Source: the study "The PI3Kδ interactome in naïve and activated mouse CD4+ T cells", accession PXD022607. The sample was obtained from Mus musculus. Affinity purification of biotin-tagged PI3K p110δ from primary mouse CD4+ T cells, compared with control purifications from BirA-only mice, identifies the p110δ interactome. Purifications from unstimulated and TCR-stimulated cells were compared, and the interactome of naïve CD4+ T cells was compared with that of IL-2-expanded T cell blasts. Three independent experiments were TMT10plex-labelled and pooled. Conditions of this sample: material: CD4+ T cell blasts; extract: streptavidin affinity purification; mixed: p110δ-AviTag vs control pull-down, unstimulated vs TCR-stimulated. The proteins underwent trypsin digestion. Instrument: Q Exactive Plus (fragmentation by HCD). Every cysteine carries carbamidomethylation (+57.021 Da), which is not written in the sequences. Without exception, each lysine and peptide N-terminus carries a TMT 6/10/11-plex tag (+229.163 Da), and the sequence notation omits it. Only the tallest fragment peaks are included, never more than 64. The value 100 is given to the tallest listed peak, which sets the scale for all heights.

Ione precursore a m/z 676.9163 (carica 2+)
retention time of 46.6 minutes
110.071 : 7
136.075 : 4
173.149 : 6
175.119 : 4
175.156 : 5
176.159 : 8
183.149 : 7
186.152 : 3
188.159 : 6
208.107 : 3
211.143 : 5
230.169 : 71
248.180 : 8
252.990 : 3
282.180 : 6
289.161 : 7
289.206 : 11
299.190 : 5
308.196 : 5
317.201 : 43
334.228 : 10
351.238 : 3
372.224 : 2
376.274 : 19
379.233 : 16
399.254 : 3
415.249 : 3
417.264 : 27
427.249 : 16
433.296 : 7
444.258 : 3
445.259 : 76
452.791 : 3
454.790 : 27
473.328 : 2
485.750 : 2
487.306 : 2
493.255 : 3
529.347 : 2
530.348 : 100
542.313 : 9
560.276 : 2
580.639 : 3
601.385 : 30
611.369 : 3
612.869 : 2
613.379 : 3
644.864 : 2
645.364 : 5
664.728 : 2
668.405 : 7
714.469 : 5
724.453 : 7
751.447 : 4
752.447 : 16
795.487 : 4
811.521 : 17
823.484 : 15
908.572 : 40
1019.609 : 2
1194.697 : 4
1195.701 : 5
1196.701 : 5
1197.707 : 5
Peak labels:
mz,ion
376.27,y1
433.30,y2
530.35,y3
601.39,y4
714.47,y5
811.52,y6
908.57,y7
454.79,y7^2+
317.20,b1
445.26,b2
542.31,b3
752.45,b5
823.48,b6
1019.61,y8-17
427.25,b2-18
289.21,a1
417.26,a2
724.45,a5
795.49,a6
668.41,precursor-17^2+
183.15,internal PL-28
211.14,internal PL
282.18,internal PLA
308.20,internal PPL
379.23,internal PPLA
230.17,cleaved tag
Top candidate: SQPPLAPGK [99%]
Modified residues: only the fixed ones; Molecular formula: C56[13C]8H107N13[15N]2O16; Theoretical neutral mass: 1351.8229 Da; Bond coverage: 8 of 8; Protein's organism: Mus musculus; Measured neutral mass: 1351.818 Da